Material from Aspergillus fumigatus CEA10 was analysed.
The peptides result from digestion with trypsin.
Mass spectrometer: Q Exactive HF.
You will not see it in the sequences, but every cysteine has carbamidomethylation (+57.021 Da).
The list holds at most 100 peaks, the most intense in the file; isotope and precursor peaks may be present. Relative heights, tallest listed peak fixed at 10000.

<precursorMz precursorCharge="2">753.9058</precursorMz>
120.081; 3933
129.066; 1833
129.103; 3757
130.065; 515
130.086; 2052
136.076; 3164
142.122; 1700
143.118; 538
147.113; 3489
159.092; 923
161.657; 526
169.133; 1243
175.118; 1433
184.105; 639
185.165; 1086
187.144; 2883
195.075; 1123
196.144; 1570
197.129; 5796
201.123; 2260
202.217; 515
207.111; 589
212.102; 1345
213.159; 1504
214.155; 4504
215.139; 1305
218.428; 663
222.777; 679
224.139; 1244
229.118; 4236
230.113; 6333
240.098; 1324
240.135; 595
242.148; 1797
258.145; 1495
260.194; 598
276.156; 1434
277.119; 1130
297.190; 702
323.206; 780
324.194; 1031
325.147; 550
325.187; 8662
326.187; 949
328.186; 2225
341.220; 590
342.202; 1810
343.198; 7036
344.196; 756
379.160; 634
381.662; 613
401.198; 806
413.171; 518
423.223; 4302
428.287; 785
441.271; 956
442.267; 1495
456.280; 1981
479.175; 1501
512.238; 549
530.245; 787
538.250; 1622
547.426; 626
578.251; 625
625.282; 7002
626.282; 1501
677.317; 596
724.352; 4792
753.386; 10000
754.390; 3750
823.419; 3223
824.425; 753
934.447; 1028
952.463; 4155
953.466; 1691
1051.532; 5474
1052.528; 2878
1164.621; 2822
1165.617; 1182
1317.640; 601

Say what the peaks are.
immonium F	120.08
y1-H2O	129.10
y1-NH3	130.09
y1	147.11
internal-IV-CO	185.17
a2	187.14
b2-H2O	197.13
internal-VE-CO	201.12
internal-TQ-H2O	212.10
internal-IV	213.16
internal-QI-CO	214.16
b2	215.14
internal-VE	229.12
internal-TQ	230.11
internal-QI	242.15
y2-H2O	258.15
y2	276.16
internal-FE	277.12
internal-IVE-H2O	324.19
b3-H2O	325.19
internal-VEV	328.19
internal-QIV	341.22
internal-IVE	342.20
b3	343.20
y3	423.22
a4	428.29
internal-IVEV	441.27
internal-TQIV	442.27
b4	456.28
internal-SDFE	479.18
y4	538.25
y5	625.28
y5 iso1	626.28
y6	724.35
y7	823.42
y7 iso1	824.43
y8-H2O	934.45
y8	952.46
y8 iso1	953.47
y9	1051.53
y9 iso1	1052.53
y10	1164.62
y10 iso1	1165.62

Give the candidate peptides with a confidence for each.
ITQIVEVVSDFEK
Match probability: 99%

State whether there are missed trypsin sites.
Missed sites: 0.